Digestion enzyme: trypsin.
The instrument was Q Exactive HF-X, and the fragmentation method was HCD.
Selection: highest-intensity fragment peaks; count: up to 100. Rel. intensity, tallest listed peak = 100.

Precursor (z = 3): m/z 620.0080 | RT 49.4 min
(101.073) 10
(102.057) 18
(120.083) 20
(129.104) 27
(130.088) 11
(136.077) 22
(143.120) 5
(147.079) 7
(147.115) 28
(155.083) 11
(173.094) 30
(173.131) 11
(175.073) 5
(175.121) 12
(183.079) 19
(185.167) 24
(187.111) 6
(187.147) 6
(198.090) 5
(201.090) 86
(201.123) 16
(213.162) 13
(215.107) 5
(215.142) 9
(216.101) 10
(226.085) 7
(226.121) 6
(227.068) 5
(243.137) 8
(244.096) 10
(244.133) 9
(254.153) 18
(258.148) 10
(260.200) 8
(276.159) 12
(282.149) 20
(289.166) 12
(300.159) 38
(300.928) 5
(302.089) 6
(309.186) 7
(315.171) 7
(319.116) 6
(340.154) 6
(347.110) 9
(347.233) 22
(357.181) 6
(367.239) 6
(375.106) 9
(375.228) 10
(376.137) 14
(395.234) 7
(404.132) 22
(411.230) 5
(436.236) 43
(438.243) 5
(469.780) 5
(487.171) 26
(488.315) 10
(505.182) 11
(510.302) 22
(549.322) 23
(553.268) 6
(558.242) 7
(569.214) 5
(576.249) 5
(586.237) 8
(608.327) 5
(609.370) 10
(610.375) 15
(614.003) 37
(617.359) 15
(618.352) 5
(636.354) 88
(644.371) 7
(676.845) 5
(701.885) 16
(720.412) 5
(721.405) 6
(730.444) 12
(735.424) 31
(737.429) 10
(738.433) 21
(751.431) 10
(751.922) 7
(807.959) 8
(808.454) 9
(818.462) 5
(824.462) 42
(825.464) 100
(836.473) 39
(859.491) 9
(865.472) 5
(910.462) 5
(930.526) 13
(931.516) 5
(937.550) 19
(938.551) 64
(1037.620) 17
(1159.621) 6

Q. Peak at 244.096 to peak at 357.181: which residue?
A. Difference 113.085, in line with leucine or isoleucine (L/I) (residue mass 113.084).

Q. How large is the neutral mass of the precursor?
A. 1857.002 Da. Working: subtract the proton mass 1.00728 from the m/z, then multiply by 3.

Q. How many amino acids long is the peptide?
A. Its length is 16 residues.

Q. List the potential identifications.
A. QDLVDKTQAEIEIVEK
Conf.: 99%

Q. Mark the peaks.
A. {"precursor-H2O^3+": 614.003, "y1": 147.115, "y1-H2O": 129.104, "immonium E": 102.057, "y12^2+": 701.885, "y5": 617.359, "y8": 930.526, "y6": 730.444, "y2": 276.159, "y1-NH3": 130.088, "y3": 375.228, "y4": 488.315, "a1": 101.073, "b2": 244.096, "y2-H2O": 258.148, "a2": 216.101, "y7": 859.491, "y14^2+ isotope": 808.454, "y14^2+": 807.959, "y5^2+": 309.186, "y11^2+": 644.371, "b2-H2O": 226.085, "b3-NH3": 340.154, "b3": 357.181, "b5-H2O": 553.268, "b12-H2O^2+": 676.845, "b4-H2O": 438.243, "b2-NH3": 227.068, "y15^2+": 865.472}
Apparently also in the isolation window: EAVLSQVYSLK, 2+, precursor 618.85. Ions: b2 201.090, y2 260.200, b3 300.159, y3 347.233, y4 510.302, y5 609.370, y6 737.429, y7 824.462, y8 937.550